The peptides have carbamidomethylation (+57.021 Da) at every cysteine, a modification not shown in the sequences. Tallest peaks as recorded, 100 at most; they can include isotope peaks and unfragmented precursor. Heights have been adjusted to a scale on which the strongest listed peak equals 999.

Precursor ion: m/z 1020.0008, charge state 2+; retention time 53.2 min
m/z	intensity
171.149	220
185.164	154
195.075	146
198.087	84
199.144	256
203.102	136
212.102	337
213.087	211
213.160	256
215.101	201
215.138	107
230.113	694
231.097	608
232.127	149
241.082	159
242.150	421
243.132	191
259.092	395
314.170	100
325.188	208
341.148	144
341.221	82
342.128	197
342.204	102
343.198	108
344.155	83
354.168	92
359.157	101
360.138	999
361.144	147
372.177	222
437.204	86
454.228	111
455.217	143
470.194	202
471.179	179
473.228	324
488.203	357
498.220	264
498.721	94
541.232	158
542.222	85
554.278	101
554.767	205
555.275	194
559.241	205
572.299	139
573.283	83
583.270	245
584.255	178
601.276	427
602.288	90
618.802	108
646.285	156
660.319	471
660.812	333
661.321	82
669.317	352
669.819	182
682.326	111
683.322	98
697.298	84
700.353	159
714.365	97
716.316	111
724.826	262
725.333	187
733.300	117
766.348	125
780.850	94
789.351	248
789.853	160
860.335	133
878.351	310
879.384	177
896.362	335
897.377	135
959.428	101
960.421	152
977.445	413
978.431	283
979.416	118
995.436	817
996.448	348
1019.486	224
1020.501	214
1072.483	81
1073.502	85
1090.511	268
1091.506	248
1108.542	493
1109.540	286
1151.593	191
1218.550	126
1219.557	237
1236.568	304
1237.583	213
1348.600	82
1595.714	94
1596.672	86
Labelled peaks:
232.127 → y2+
230.113 → b2+
344.155 → b4+
559.241 → b6+
646.285 → b7+
733.300 → b8+
896.362 → b9+
995.436 → b10+
1108.542 → b11+
1236.568 → b12+
1595.714 → b15+
215.101 → y2-NH3+
314.170 → y3-NH3+
212.102 → b2-H2O+
213.087 → b2-NH3+
541.232 → b6-H2O+
542.222 → b6-NH3+
878.351 → b9-H2O+
977.445 → b10-H2O+
978.431 → b10-NH3+
1090.511 → b11-H2O+
1218.550 → b12-H2O+
1219.557 → b12-NH3+
325.188 → internal LQT-H2O
342.128 → internal TEE-H2O
342.204 → internal ELV
343.198 → internal LQT
359.157 → internal QTE
360.138 → internal TEE
372.177 → internal EEL
437.204 → internal SSYV
361.144 → internal TEE M+1
996.448 → b10+ M+1
1091.506 → b11-H2O+ M+1
1109.540 → b11+ M+1
First choice: TQGGSQSSYVLQTEELVVN - 99%
Mods: none
Monoisotopic mass: 2037.9855 Da
Matched intensity: 43%
Bond coverage: 11 of 18
Observed mass: 2037.987 Da
Stretches of unproven order: T1-Q2, S5-Q6, T13-E15, L16-V17, V18-N19

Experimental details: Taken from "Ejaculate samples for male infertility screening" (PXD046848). Organism(s): Homo sapiens. The protease here was trypsin. The data come from Q Exactive HF.